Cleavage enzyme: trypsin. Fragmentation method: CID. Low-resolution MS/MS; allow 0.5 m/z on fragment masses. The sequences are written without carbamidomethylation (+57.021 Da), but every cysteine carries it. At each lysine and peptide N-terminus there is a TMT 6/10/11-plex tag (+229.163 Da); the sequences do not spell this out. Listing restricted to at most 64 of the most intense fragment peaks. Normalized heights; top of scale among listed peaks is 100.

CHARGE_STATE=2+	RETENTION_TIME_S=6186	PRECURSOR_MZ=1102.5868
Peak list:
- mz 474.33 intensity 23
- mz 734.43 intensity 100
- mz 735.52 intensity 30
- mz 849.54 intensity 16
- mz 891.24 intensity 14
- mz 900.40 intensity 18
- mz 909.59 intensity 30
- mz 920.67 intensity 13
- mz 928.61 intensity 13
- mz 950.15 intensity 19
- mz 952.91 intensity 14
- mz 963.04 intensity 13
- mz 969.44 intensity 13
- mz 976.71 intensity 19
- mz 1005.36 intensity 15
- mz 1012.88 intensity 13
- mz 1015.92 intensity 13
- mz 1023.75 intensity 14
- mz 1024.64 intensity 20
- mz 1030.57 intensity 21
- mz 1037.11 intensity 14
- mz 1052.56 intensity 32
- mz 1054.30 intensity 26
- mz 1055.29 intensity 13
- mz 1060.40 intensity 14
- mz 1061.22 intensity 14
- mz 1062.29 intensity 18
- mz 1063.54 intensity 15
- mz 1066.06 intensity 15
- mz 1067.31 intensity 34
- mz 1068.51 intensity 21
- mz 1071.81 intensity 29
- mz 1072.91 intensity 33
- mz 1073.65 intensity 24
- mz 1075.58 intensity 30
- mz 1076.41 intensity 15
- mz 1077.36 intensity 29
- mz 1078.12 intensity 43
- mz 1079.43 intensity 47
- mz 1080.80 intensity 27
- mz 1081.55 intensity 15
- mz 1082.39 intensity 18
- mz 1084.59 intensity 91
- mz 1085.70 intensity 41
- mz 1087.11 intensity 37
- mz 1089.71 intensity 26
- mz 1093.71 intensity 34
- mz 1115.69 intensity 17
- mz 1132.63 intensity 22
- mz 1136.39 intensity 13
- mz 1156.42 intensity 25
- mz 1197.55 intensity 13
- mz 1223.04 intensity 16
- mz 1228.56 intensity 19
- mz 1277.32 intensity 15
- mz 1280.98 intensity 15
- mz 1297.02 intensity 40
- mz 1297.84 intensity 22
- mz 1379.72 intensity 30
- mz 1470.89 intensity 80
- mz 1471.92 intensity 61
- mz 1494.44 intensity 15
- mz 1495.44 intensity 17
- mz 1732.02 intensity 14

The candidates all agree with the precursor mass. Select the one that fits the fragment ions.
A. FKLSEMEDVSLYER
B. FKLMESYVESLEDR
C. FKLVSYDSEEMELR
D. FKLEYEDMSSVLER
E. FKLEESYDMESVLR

Result: E, FKLEESYDMESVLR.

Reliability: confident
What each peak is:
474.33	y4+
734.43	y6+
849.54	y7+
1228.56	y10+
976.71	b4+
909.59	b11++
1470.89	y12+ or b8+
1093.71	precursor-H2O++
735.52	y6+ isotope